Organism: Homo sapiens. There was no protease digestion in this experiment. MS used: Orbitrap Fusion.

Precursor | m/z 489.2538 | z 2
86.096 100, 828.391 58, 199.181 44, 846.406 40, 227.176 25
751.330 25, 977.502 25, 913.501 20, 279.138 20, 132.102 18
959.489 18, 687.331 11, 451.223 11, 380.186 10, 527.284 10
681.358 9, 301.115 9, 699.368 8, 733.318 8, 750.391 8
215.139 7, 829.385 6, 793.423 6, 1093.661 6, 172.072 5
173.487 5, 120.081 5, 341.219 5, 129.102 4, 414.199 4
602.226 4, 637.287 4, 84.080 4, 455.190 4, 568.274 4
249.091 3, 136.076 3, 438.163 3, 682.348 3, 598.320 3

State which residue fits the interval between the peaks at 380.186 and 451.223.
Here the gap is 71.037, a match for alanine (A) with its residue mass of 71.037.

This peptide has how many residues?
Number of residues: 9.

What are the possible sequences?
IINGEATM(ox)L (very strong)

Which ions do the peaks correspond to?
132.102 y1 | 279.138 y2 | 380.186 y3 | 451.223 y4 | 637.287 y6 | 751.330 y7 | 227.176 b2 | 341.219 b3 | 527.284 b5 | 598.320 b6 | 699.368 b7 | 846.406 b8 | 215.139 y2-CH4SO | 687.331 y7-CH4SO | 733.318 y7-H2O | 681.358 b7-H2O | 682.348 b7-NH3 | 828.391 b8-H2O | 829.385 b8-NH3 | 199.181 a2 | 977.502 prec | 172.072 int NG | 249.091 int TM(ox) | 301.115 int NGE | 414.199 int INGE | 86.096 L/I immonium

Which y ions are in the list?
y1, y2, y3, y4, y6 and y7.